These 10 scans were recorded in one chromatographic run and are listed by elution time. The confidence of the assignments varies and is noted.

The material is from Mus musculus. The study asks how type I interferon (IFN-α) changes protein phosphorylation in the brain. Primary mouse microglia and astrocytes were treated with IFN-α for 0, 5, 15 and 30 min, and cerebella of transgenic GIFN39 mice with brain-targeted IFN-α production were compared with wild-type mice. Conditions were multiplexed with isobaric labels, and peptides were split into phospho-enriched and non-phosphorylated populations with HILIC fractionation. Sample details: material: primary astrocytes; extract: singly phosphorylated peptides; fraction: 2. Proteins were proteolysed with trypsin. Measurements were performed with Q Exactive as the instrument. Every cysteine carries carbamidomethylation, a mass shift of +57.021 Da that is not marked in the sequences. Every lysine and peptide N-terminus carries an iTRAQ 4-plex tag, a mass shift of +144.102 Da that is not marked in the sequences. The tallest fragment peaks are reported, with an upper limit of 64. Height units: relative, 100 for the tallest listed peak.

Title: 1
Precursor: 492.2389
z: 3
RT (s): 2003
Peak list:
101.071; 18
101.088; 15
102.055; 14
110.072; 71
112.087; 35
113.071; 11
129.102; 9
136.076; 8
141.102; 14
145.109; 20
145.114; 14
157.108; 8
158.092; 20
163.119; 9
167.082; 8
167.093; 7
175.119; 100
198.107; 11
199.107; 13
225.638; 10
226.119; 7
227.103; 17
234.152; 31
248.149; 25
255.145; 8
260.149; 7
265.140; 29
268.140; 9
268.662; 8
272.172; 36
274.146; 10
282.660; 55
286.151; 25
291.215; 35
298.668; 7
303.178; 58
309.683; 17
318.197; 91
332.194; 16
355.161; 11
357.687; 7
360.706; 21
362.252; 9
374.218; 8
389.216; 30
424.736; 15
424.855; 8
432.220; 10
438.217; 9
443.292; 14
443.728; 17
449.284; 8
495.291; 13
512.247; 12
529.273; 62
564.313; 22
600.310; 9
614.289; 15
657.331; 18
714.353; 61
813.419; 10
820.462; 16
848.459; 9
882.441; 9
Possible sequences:
1) RGHS(+79.97)VGGAPEQR [near certain, 99%]
Theoretical neutral mass: 1473.6960 Da
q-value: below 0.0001
Residues the ladder does not order: R1-H3
Matched peaks: 101.07 is Q immonium, 102.06 is E immonium, 110.07 is H immonium, 112.09 is R-NH3 immonium, 145.11 is intact tag, 157.11 is y1-H2O, 158.09 is y1-NH3, 175.12 is y1, 199.11 is internal-PE-CO, 226.12 is internal-GAP, 227.10 is internal-PE, 248.15 is b3(2+), 265.14 is y4(2+), 282.66 is b4-H3PO4(2+), 286.15 is y2-NH3, 303.18 is y2, 332.19 is b5-H3PO4(2+), 355.16 is internal-PEQ, 360.71 is b6-H3PO4(2+), 389.22 is b7-H3PO4(2+), 424.74 is b8-H3PO4(2+), 432.22 is y3, 495.29 is b3, 512.25 is y4-NH3, 529.27 is y4, 564.31 is b4-H3PO4, 600.31 is y5, 657.33 is y6, 714.35 is y7, 813.42 is y8, 848.46 is b8-H3PO4, 882.44 is y9-H3PO4

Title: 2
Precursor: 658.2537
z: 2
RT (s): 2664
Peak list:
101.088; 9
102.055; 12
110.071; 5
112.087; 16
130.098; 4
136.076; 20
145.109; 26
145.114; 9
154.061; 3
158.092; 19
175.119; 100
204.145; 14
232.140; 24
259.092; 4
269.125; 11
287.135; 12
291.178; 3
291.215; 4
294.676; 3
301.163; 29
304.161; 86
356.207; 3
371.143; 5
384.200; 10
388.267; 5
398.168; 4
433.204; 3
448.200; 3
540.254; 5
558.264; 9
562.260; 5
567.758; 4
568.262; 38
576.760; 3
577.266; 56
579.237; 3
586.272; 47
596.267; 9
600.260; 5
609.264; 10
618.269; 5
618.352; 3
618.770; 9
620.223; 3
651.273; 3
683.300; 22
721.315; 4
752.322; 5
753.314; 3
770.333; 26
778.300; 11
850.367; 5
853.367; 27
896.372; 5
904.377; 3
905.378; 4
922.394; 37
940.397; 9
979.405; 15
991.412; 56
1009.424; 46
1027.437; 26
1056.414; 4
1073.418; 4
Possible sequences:
1) SS(+79.97)M(+15.99)SSYEER [very likely, 90%]
2) S(+79.97)SM(+15.99)SSYEER [long shot, 5%]
Same sequence; the site is what is uncertain.
Theoretical neutral mass: 1314.4921 Da
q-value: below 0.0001
Residues the ladder does not order: S2-M3
Matched peaks, taking the likeliest candidate: 102.06 is E immonium, 112.09 is R-NH3 immonium, 136.08 is Y immonium, 145.11 is intact tag, 158.09 is y1-NH3, 175.12 is y1, 204.15 is a1, 232.14 is b1, 259.09 is internal-EE, 287.14 is y2-NH3, 301.16 is b2-H3PO4, 304.16 is y2, 371.14 is a2, 433.20 is y3, 448.20 is b3-H3PO4, 579.24 is y4-NH3, 596.27 is y4, 609.26 is p-H3PO4(2+), 683.30 is y5, 752.32 is y6-H2O, 770.33 is y6, 853.37 is y7-CH4SO

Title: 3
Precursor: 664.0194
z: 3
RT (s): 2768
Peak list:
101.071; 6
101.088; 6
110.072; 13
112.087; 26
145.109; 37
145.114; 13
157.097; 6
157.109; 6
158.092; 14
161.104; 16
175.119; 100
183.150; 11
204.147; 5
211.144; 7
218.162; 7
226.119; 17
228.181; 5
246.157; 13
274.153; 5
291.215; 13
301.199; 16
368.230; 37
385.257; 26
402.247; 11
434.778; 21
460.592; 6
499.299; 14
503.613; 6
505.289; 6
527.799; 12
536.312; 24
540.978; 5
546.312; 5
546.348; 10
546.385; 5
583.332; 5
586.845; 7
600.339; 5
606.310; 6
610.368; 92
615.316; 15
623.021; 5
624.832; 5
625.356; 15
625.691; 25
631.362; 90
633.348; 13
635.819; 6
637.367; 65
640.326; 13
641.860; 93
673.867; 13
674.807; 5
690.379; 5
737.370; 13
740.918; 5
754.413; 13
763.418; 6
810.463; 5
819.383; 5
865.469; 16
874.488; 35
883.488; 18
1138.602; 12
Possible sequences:
1) EKPQSGRQT(+79.97)PQPLR [near certain, 99%]
Theoretical neutral mass: 1989.0401 Da
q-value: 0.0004
Residues the ladder does not order: P3-R7, P10-Q11, P12-L13
Matched peaks: 101.07 is Q immonium, 112.09 is R-NH3 immonium, 145.11 is intact tag, 157.11 is y1-H2O, 158.09 is y1-NH3, 175.12 is y1, 183.15 is internal-PL-CO, 211.14 is internal-PL, 226.12 is internal-PQ, 246.16 is a1, 274.15 is b1, 368.23 is y3-NH3, 385.26 is y3, 527.80 is b7-NH3(2+), 536.31 is b7(2+), 546.35 is b2, 600.34 is b8(2+), 610.37 is y5, 631.36 is p-H3PO4(3+), 641.86 is b9-H3PO4(2+), 673.87 is y12-H3PO4(2+), 754.41 is b11-H3PO4(2+)

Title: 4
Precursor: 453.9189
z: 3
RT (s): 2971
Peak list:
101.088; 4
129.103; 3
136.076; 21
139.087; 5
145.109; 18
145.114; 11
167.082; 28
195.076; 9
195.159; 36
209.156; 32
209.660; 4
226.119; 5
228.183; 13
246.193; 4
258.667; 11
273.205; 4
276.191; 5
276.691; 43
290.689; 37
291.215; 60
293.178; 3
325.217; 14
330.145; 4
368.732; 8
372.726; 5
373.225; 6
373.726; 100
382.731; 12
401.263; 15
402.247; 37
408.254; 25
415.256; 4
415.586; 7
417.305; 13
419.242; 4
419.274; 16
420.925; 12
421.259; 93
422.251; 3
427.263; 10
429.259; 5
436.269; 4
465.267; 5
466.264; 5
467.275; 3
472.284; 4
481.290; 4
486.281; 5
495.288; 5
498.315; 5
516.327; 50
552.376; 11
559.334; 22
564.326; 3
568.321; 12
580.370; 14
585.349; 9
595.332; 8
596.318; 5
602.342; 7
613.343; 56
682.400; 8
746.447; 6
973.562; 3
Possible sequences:
1) KYPS(+79.97)PQK [near certain, 99%]
Theoretical neutral mass: 1358.7325 Da
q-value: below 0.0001
Residues the ladder does not order: P3-S4
Matched peaks: 136.08 is Y immonium, 145.11 is intact tag, 209.16 is b1(2+), 209.66 is b1(2+) 13C, 226.12 is internal-PQ, 258.67 is y3(2+), 273.21 is y1-H2O, 290.69 is b2(2+), 291.22 is y1, 293.18 is y4-H3PO4(2+), 373.73 is b4-H3PO4(2+), 401.26 is y2-H2O, 402.25 is y2-NH3, 417.31 is b1, 419.27 is y2, 421.26 is p-H3PO4(3+), 422.25 is b5-H3PO4(2+), 486.28 is b6-H3PO4(2+), 498.32 is y3-H2O, 516.33 is y3, 552.38 is a2, 580.37 is b2, 585.35 is y4-H3PO4, 682.40 is y5-H3PO4, 746.45 is b4-H3PO4

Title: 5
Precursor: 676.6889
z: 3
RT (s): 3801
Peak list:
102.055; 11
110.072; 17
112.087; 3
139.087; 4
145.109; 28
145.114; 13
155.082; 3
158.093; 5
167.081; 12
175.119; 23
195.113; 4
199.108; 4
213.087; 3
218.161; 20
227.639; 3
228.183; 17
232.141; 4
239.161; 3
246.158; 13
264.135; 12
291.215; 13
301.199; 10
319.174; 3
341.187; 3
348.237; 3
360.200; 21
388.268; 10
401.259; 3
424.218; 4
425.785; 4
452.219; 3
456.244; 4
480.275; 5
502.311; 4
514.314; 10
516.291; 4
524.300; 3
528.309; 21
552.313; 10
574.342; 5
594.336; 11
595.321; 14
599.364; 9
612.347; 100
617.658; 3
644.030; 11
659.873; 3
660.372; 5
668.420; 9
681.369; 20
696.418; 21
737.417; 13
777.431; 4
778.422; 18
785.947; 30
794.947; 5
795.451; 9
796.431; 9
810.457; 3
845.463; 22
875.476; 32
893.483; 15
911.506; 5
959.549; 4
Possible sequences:
1) TNPPTQKPPS(+79.97)PPVSGR [near certain, 99%]
Theoretical neutral mass: 2027.0445 Da
Residues the ladder does not order: P3-K7, P8-S10, P11-V13
Matched peaks: 112.09 is R-NH3 immonium, 145.11 is intact tag, 158.09 is y1-NH3, 175.12 is y1, 195.11 is internal-PP, 199.11 is internal-PT, 218.16 is a1, 232.14 is y2, 246.16 is b1, 319.17 is y3, 341.19 is y7-H3PO4(2+), 360.20 is b2, 424.22 is internal-PPTQ, 502.31 is internal-TQK, 528.31 is b7(2+), 574.34 is y10-H3PO4(2+), 594.34 is y6-H2O, 595.32 is y6-NH3, 599.36 is internal-PTQK, 612.35 is y6, 644.03 is p-H3PO4(3+), 659.87 is b10-H3PO4(2+), 660.37 is b10-H3PO4(2+) 13C, 681.37 is y7-H3PO4, 696.42 is internal-PPTQK, 737.42 is y13-H3PO4(2+), 778.42 is y8-H3PO4, 785.95 is y14-H3PO4(2+), 875.48 is y9-H3PO4

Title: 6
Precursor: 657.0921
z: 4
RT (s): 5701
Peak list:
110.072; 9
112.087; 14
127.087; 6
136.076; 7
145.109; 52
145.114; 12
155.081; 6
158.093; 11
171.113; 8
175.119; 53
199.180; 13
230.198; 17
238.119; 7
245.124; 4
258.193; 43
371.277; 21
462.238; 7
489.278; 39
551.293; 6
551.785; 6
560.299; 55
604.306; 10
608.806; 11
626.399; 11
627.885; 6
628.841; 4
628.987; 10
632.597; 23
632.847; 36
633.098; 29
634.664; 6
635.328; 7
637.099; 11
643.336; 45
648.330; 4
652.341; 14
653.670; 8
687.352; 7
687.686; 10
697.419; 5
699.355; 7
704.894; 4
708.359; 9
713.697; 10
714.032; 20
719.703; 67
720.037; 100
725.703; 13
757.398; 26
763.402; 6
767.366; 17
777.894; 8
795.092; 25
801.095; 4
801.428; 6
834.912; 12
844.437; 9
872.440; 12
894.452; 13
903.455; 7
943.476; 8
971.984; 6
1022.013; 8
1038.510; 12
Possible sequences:
1) LLPTGPPHREPS(+79.97)PVRYDNLSR [near certain, 98%]
Theoretical neutral mass: 2624.3346 Da
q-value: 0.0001
Residues the ladder does not order: P3-G5, P6-S12, P13-V14, N18-S20
Matched peaks: 110.07 is H immonium, 112.09 is R-NH3 immonium, 136.08 is Y immonium, 145.11 is intact tag, 158.09 is y1-NH3, 175.12 is y1, 230.20 is a1, 245.12 is y2-NH3, 258.19 is b1, 371.28 is b2, 462.24 is y7(2+), 489.28 is y4, 551.29 is y9-H2O(2+), 551.79 is y9-NH3(2+), 560.30 is y9(2+), 604.31 is y5, 626.40 is b5, 632.60 is p-H3PO4(4+), 632.85 is p-H3PO4(4+) 13C, 633.10 is p-H3PO4(4+) 13C2, 643.34 is y11-H3PO4(2+), 704.89 is b12-H3PO4(2+), 767.37 is y6

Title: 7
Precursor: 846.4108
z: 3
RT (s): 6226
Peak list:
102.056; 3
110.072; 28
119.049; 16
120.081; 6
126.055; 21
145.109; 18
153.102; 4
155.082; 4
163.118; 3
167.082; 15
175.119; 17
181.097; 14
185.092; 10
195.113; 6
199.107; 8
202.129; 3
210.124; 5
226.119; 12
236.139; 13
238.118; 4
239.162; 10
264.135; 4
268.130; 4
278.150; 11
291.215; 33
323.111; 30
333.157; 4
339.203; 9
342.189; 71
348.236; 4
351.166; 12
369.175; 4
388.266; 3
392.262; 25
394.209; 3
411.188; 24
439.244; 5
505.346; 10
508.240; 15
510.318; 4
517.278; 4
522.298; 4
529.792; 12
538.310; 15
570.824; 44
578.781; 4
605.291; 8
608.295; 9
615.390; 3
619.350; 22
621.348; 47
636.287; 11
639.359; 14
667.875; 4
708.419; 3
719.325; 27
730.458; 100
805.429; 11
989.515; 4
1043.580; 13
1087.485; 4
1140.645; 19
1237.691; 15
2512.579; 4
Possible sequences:
1) GAS(+79.97)PVTPSTT(+79.97)PPPPTDPQLTK [likely, 65%]
2) GAS(+79.97)PVTPS(+79.97)TTPPPPTDPQLTK [long shot, 20%]
3) GAS(+79.97)PVTPST(+79.97)TPPPPTDPQLTK [long shot, 15%]
Same sequence; the site is what is uncertain.
Matched peaks, taking the likeliest candidate: 145.11 is intact tag, 167.08 is internal-PS-H2O, 181.10 is internal-TP-H2O, 185.09 is internal-PS, 195.11 is internal-PP, 199.11 is internal-TP, 202.13 is b1, 226.12 is internal-PQ, 291.22 is y1, 339.20 is internal-PQL, 342.19 is b3-H3PO4, 392.26 is y2, 411.19 is internal-PPTD, 439.24 is b4-H3PO4, 505.35 is y3, 508.24 is internal-PPPTD, 522.30 is y8(2+), 538.31 is b5-H3PO4, 570.82 is y9(2+), 605.29 is internal-PPPPTD, 608.30 is a5, 615.39 is y4-H2O, 619.35 is y10(2+), 636.29 is b5, 639.36 is b6-H3PO4, 667.88 is y11(2+), 719.33 is b6-H2O, 730.46 is y5, 1043.58 is y8, 1140.65 is y9, 1237.69 is y10

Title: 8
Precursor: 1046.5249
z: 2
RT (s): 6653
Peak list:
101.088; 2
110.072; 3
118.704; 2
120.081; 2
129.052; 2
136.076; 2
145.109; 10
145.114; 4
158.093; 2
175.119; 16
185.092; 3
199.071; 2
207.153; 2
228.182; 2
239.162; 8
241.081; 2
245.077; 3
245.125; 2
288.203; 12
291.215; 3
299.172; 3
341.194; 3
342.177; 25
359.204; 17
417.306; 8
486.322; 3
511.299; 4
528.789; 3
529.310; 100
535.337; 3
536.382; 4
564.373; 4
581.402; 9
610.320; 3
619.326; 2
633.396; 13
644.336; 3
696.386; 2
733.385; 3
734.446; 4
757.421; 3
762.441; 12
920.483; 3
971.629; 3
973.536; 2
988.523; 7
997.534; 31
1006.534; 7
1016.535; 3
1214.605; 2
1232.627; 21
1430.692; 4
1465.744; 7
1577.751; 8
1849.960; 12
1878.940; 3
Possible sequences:
1) KFS(+79.97)EPNTYIDGLPSR [near certain, 99%]
Theoretical neutral mass: 2091.0282 Da
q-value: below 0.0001
Residues the ladder does not order: S3-E4, P5-T7, G11-L12, P13-S14
Matched peaks: 120.08 is F immonium, 136.08 is Y immonium, 145.11 is intact tag, 158.09 is y1-NH3, 175.12 is y1, 185.09 is internal-PS, 245.13 is y2-NH3, 341.19 is y3-H2O, 342.18 is y3-NH3, 359.20 is y3, 417.31 is b1, 511.30 is y5-H2O, 529.31 is y5, 536.38 is a2, 564.37 is b2, 619.33 is b8-H3PO4(2+), 633.40 is b3-H3PO4, 644.34 is y6, 733.39 is b10-H3PO4(2+), 757.42 is y7, 762.44 is b4-H3PO4, 920.48 is y8, 973.54 is b6-H3PO4, 997.53 is p-H3PO4(2+), 1214.61 is y11-H2O, 1232.63 is y11, 1430.69 is b9-H2O, 1465.74 is b10-H3PO4, 1577.75 is y14-H3PO4

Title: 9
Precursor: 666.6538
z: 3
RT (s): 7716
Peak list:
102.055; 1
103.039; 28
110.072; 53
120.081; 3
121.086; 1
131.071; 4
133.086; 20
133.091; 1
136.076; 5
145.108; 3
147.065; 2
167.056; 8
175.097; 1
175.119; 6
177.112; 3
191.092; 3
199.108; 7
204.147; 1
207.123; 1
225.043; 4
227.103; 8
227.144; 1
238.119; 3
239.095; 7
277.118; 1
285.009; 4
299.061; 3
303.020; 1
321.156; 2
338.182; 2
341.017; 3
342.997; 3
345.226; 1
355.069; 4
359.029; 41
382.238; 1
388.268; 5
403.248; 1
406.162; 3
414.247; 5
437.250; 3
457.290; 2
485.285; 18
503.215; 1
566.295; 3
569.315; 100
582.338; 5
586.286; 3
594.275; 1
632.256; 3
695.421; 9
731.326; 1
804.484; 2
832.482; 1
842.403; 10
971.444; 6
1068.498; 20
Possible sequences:
1) SLS(+79.97)APLHPEFEEVYR [very likely, 95%]
Theoretical neutral mass: 1996.9417 Da
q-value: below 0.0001
Residues the ladder does not order: S1-L2, S3-H7, F10-E11
Matched peaks: 102.06 is E immonium, 110.07 is H immonium, 120.08 is F immonium, 136.08 is Y immonium, 145.11 is intact tag, 175.12 is y1, 204.15 is a1, 321.16 is y2-NH3, 338.18 is y2, 345.23 is b2, 406.16 is internal-EFE, 414.25 is b3-H3PO4, 437.25 is y3, 485.29 is b4-H3PO4, 503.22 is internal-PEFE, 566.30 is y4, 582.34 is b5-H3PO4, 594.28 is y9-H2O(2+), 632.26 is internal-PEFEE, 695.42 is b6-H3PO4, 731.33 is internal-PEFEEV, 832.48 is b7-H3PO4, 842.40 is y6, 971.44 is y7, 1068.50 is y8

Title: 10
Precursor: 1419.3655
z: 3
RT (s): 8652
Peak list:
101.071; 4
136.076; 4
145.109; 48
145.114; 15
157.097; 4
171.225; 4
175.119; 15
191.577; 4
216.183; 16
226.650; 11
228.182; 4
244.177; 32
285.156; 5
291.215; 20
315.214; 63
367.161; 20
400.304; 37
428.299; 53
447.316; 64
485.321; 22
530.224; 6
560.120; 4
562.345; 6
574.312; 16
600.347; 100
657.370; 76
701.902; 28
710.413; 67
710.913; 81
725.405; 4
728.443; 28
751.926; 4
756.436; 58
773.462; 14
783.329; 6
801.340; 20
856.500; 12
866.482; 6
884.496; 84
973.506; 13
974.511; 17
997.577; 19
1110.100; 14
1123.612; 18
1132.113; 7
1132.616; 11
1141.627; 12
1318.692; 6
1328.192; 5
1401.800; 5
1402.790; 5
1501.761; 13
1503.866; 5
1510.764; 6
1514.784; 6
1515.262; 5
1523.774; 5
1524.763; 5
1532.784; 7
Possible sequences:
1) VALGDGVQLPPGDYSTT(+79.97)PGGTLFSTT(+79.97)PGGTRIIYDRK [long shot, 30%]
2) VALGDGVQLPPGDYS(+79.97)TTPGGTLFSTT(+79.97)PGGTRIIYDRK [long shot, 15%]
3) VALGDGVQLPPGDY(+79.97)STTPGGTLFSTT(+79.97)PGGTRIIYDRK [long shot, 15%]
4) VALGDGVQLPPGDYST(+79.97)TPGGTLFSTT(+79.97)PGGTRIIYDRK [long shot, 5%]
Same sequence; the site is what is uncertain.
Matched peaks, taking the likeliest candidate: 101.07 is Q immonium, 136.08 is Y immonium, 145.11 is intact tag, 157.10 is internal-GV, 216.18 is a1, 244.18 is b1, 285.16 is internal-GVQ, 291.22 is y1, 315.21 is b2, 367.16 is internal-PPGD, 400.30 is a3, 428.30 is b3, 447.32 is y2, 485.32 is b4, 530.22 is internal-PPGDY, 562.35 is y3, 600.35 is b5, 657.37 is b6, 701.90 is y11-NH3(2+), 710.41 is y11(2+), 710.91 is y11(2+) 13C, 725.41 is y4, 728.44 is a7, 751.93 is y12-H3PO4(2+), 756.44 is b7, 856.50 is a8, 866.48 is b8-H2O, 884.50 is b8, 997.58 is b9, 1132.11 is y20-H3PO4(2+), 1132.62 is y20-H3PO4(2+) 13C, 1401.80 is y11-H2O, 1402.79 is y11-NH3